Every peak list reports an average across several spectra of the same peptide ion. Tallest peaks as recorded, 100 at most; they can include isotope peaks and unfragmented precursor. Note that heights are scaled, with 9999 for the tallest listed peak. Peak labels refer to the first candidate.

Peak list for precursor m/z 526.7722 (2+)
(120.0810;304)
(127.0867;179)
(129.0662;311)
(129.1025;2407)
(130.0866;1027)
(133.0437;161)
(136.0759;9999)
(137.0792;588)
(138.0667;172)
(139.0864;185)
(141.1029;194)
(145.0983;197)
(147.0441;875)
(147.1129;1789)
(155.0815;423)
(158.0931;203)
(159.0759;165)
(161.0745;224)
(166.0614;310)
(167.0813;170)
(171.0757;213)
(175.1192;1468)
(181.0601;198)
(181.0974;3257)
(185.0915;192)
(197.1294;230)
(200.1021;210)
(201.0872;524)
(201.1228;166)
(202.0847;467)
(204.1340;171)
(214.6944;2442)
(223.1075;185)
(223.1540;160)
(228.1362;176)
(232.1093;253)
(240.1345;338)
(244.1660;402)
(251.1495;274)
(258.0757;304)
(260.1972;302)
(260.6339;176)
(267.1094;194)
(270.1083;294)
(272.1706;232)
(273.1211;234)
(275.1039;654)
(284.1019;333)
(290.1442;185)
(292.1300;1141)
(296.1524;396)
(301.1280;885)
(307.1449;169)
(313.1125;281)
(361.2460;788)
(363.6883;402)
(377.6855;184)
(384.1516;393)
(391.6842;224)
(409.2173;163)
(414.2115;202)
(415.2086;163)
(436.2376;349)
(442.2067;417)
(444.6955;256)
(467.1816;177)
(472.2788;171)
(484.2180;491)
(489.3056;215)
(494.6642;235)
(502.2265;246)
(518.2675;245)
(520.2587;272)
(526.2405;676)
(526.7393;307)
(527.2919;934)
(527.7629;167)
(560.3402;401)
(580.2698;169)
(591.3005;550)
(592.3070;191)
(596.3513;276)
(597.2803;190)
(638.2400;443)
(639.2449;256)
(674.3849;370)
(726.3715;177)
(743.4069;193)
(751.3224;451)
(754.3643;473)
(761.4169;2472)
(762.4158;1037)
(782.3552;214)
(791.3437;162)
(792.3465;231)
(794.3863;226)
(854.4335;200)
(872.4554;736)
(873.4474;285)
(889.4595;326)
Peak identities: 136.0759 (immonium Y), 761.4169 (y7), 129.1025 (y1-18), 147.1129 (y1), 292.1300 (b2), 762.4158 (y7 13C), 130.0866 (y1-17), 361.2460 (y3), 872.4554 (y8-17), 275.1039 (b2-17), 137.0792 (immonium Y 13C), 202.0847 (internal SN), 560.3402 (y5), 674.3849 (y6), 436.2376 (y8-18^2+), 260.1972 (y2), 873.4474 (y8-17 13C), 273.1211 (internal SNA), 489.3056 (y4), 200.1021 (internal AQ), 743.4069 (y7-18), 472.2788 (y4-17)
Top candidate: YQSNAQTIK (prob. 99%)
Theoretical neutral mass: 1051.5298 Da; Source protein: Flagellar hook protein FlgE (flgE, P75937); Protein's organism: Escherichia coli; Residues whose order the peaks leave open: Y1-Q2

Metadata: Material from Escherichia coli was analysed. Fragmentation = HCD.